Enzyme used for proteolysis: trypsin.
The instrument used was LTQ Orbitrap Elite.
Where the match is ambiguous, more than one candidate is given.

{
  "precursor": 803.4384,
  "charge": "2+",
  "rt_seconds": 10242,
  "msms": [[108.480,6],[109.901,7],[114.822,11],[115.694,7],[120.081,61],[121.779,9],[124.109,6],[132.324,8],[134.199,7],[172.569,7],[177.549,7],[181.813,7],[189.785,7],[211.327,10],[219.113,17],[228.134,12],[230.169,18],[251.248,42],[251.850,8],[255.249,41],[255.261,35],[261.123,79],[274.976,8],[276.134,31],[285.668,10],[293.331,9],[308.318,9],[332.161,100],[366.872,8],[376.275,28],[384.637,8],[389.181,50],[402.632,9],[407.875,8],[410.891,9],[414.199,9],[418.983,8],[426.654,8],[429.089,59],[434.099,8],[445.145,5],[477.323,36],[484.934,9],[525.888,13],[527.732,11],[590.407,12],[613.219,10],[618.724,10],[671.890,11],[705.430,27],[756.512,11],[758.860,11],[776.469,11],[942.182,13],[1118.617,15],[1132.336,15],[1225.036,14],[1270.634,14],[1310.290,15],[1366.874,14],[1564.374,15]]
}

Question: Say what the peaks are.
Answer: 376.275 is y1; 477.323 is y2; 590.407 is y3; 705.430 is y4; 776.469 is y5; 1118.617 is y8; 261.123 is b2; 332.161 is b3; 389.181 is b4; 228.134 is internal AGV; 276.134 is internal FAG; 414.199 is internal LNDA; 120.081 is imm. F; 230.169 is intact tag

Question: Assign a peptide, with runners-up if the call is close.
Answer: [Acetyl]-AFAGVLNDADITK[TMT6plex]
Estimated confidence: 0.99

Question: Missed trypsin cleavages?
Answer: None present.

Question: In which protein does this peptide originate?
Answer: Parvalbumin (A0A3Q2E620), residues 2 to 14.

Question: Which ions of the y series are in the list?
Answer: y1, y2, y3, y4, y5 and y8.